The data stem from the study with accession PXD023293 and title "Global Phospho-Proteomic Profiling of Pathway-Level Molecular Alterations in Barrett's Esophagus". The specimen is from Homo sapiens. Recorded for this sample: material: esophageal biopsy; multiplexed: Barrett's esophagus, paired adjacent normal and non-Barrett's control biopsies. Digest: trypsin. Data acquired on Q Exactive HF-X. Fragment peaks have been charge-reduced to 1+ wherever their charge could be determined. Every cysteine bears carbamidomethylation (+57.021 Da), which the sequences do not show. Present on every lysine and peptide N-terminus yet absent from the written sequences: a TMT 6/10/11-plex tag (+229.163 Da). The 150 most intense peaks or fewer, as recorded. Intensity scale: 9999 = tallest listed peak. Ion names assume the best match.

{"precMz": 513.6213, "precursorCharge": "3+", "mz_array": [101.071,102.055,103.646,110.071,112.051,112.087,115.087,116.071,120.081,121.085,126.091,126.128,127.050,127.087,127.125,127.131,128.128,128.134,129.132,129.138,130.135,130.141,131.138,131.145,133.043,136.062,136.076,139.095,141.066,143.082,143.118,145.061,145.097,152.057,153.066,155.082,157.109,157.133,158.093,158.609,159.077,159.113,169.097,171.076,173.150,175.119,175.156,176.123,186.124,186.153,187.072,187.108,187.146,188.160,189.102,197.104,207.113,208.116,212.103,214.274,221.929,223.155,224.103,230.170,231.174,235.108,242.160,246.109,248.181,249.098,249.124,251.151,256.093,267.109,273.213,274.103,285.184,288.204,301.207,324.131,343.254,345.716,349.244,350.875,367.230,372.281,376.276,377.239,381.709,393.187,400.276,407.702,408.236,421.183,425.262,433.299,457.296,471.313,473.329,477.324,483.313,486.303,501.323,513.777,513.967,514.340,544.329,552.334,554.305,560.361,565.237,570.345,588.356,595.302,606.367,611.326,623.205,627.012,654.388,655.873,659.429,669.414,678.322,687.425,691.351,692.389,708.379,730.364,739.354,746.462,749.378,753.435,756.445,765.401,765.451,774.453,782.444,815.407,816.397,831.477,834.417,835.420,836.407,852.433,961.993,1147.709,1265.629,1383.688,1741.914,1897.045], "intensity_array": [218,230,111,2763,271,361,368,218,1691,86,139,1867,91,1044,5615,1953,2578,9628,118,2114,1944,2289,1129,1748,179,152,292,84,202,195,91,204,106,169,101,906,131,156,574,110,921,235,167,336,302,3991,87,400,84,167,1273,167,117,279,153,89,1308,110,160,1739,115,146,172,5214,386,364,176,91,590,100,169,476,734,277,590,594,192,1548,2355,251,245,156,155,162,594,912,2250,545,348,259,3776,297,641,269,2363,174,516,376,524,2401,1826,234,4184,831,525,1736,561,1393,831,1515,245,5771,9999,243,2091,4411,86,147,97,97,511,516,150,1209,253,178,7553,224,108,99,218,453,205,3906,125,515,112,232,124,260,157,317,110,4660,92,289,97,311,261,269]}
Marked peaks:
102.055 → immonium E
110.071 → immonium H
112.087 → immonium R-NH3
126.128 → reporter
127.050 → internal SG-H2O
127.087 → internal GP-CO
127.125 → reporter
127.131 → reporter
128.128 → reporter
128.134 → reporter
129.132 → reporter
129.138 → reporter
130.135 → reporter
130.141 → reporter
131.138 → reporter
131.145 → reporter
145.061 → internal SG
155.082 → internal GP
157.109 → y1-H2O
158.093 → y1-NH3
159.077 → internal GE-CO
159.113 → internal SV-CO
169.097 → internal SV-H2O
175.119 → y1
176.123 → y1 isotope
187.072 → internal GE
187.108 → internal SV
212.103 → internal GPG
223.155 → internal HL-CO
230.170 → intact tag
231.174 → intact tag isotope
249.098 → internal EH-H2O
251.151 → internal HL
267.109 → internal EH
273.213 → a1
288.204 → y2
301.207 → b1
324.131 → internal GEH
372.281 → a2
400.276 → b2
408.236 → y3-NH3
421.183 → internal PGEH
425.262 → y3
473.329 → a3
483.313 → b3-H2O
501.323 → b3
554.305 → y4
560.361 → a4
570.345 → b4-H2O
588.356 → b4
611.326 → y5
659.429 → a5
669.414 → b5-H2O
687.425 → b5
691.351 → y6-NH3
708.379 → y6
746.462 → a6
756.445 → b6-H2O
765.401 → y7
774.453 → b6
831.477 → b7
834.417 → y8-H2O
852.433 → y8
Top candidate: AVTSVSGPGEHLR
Reliability: 0.99
Other candidates: none found
Modifications: only the fixed ones
Theoretical neutral mass: 1537.8415 Da
Mass error: +0.3 ppm
Bonds covered: 12 of 12
Protein: Thrombospondin-3 (THBS3, P49746)
Residues: 834-846
Taxon: Homo sapiens
Precursor neutral mass: 1537.842 Da